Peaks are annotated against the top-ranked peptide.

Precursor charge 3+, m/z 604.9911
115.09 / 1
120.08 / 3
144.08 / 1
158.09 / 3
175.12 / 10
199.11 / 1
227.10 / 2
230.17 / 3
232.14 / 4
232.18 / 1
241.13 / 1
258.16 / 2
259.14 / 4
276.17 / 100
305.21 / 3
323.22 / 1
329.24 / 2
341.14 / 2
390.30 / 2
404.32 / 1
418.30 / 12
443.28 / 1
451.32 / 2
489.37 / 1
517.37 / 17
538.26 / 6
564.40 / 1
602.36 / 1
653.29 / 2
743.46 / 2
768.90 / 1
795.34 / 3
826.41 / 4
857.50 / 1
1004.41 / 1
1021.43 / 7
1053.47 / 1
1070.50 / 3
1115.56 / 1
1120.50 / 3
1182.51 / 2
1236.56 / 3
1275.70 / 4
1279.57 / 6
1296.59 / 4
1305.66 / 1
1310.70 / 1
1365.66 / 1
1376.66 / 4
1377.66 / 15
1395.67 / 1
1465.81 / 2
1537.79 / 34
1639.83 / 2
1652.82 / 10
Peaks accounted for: 175.12 y_1 +R, 276.17 y_2 +T, 538.26 y_4 +FD, 653.29 y_5 +D, 1070.50 y_8 +NFR, 1296.59 y_10 +PE, 1395.67 y_11 +V, 418.30 b_1 +[TMTpro]-L, 517.37 b_2 +V, 743.46 b_4 +PE, 857.50 b_5 +N, 1275.70 b_8 +FRD, 1537.79 b_10 +FD, 158.09 y_1-NH3, 258.16 y_2-H2O, 259.14 y_2-NH3, 1053.47 y_8-NH3, 1182.51 y_9-NH3, 1279.57 y_10-NH3, 1377.66 y_11-H2O, 390.30 a_1, 489.37 a_2, 199.11 int PE-CO, 227.10 int PE, 341.14 int PEN, 120.08 Imm-F, 305.21 intact tag
Leading candidate: [TMTpro]-LVPENFRDFDTR (confidence 0.99)
Molecular formula: C75[13C]7H126N20[15N]2O24
Calculated mass: 1811.9491 Da
Cleavages seen: 8 of 11
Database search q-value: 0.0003
From protein: Laminin subunit alpha-1 (Lama1, P19137)
Taxon: Mus musculus
Precursor neutral mass: 1811.951 Da
Order not shown by the fragments: P3-E4, F6-R7, F9-D10

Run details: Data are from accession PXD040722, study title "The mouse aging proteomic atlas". The origin of the sample is Mus musculus. Enzyme used for proteolysis: trypsin. The instrument in this experiment was Orbitrap Fusion Lumos.